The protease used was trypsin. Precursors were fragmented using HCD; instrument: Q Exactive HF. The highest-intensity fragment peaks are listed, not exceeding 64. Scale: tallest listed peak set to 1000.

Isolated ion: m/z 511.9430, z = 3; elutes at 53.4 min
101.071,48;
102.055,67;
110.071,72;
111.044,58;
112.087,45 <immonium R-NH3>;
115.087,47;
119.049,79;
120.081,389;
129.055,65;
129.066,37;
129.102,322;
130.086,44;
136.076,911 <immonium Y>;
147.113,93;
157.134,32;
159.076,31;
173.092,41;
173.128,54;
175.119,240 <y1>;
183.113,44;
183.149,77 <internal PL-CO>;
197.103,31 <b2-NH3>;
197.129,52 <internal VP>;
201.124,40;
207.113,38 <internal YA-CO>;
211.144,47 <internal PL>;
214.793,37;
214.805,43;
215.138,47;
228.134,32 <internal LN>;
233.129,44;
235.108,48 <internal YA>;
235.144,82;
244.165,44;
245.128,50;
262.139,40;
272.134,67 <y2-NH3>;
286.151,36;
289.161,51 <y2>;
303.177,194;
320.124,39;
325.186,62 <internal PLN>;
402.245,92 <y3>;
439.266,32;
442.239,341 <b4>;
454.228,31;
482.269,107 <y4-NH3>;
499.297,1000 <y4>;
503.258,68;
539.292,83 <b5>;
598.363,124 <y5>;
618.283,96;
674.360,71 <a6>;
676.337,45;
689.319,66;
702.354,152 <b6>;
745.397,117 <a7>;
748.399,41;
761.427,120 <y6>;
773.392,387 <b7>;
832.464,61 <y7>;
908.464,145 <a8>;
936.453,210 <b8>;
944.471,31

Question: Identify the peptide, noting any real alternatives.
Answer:
1) GRLDPYAYVPLNR: very high

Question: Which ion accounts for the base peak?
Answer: The ion y4 gives the peak at m/z 499.297; it corresponds to the last 4 residues (PLNR), charge 1+.

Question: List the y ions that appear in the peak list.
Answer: y1, y2, y3, y4, y5, y6 and y7.